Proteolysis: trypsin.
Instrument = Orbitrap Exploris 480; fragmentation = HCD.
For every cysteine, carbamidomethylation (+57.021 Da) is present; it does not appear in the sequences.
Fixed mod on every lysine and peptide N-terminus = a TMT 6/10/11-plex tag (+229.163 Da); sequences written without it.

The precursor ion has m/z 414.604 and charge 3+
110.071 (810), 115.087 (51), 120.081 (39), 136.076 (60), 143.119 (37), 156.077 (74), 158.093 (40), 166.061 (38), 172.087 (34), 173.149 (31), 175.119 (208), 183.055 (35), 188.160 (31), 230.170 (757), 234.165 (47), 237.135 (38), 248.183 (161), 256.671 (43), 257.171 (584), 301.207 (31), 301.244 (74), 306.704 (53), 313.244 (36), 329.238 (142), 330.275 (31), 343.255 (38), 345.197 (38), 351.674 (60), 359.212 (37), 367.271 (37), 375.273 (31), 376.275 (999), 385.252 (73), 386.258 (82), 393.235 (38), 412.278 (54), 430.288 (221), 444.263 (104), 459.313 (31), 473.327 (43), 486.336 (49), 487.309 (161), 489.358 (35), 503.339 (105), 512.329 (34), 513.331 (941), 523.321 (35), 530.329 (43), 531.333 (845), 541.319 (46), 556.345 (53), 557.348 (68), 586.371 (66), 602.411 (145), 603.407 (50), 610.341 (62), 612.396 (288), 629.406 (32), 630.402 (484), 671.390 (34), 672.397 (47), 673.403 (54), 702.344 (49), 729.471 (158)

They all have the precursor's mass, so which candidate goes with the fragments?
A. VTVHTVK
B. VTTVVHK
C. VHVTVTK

B, sequence VTTVVHK.

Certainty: confident, 98%
Identified fragments: 376.275 y1; 513.331 y2; 531.333 b3; 110.071 H immonium; 230.170 intact tag; 257.171 y2++; 630.402 b4; 612.396 y3; 430.288 b2; 729.471 b5; 329.238 b1; 503.339 a3; 301.244 a1; 412.278 b2-H2O; 306.704 y3++; 237.135 int. VH